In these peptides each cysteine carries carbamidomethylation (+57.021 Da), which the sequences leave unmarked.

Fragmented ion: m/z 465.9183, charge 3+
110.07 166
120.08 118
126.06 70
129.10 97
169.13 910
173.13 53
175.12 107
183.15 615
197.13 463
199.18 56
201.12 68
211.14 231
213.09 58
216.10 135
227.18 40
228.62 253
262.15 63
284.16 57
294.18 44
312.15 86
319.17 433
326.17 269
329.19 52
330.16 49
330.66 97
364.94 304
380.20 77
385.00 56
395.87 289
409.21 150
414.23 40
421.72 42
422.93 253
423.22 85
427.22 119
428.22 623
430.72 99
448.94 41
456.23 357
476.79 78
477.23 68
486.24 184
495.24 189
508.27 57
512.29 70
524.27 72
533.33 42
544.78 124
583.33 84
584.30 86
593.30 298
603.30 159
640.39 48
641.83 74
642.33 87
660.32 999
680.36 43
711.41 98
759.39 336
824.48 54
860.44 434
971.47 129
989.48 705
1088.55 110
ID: LPPVETVGFHGSR (99%)
Mods: none
Matched intensity: 83%
Backbone bonds with an ion: 12 of 12
From protein: U5 small nuclear ribonucleoprotein TSSC4 (TSSC4, Q9Y5U2)
Taxon: Homo sapiens
Order taken from the database: none
Assignments: 110.07 [immonium H] | 120.08 [immonium F] | 169.13 [int(PV-CO)] | 173.13 [int(TV-CO)] | 175.12 [y1] | 183.15 [a2] | 197.13 [int(PV)] | 201.12 [int(TV)] | 211.14 [b2] | 228.62 [y4²⁺] | 262.15 [y2] | 294.18 [int(PPV)] | 312.15 [int(VET-H2O)] | 319.17 [y3] | 326.17 [int(PVE)] | 330.16 [int(VET)] | 330.66 [y6²⁺] | 380.20 [y7²⁺] | 395.87 [y11³⁺] | 421.72 [y8-H2O²⁺] | 423.22 [int(PPVE)] | 427.22 [int(PVET)] | 428.22 [y12³⁺] | 430.72 [y8²⁺] | 456.23 [y4] | 486.24 [y9-H2O²⁺] | 495.24 [y9²⁺] | 524.27 [int(PPVET)] | 544.78 [y10²⁺] | 584.30 [y11-H2O²⁺] | 593.30 [y11²⁺] | 603.30 [y5] | 641.83 [y12²⁺] | 642.33 [y12²⁺ 13C] | 660.32 [y6] | 759.39 [y7] | 860.44 [y8] | 971.47 [y9-H2O] | 989.48 [y9] | 1088.55 [y10]

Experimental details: Origin (species): Homo sapiens. Fragmentation technique: HCD.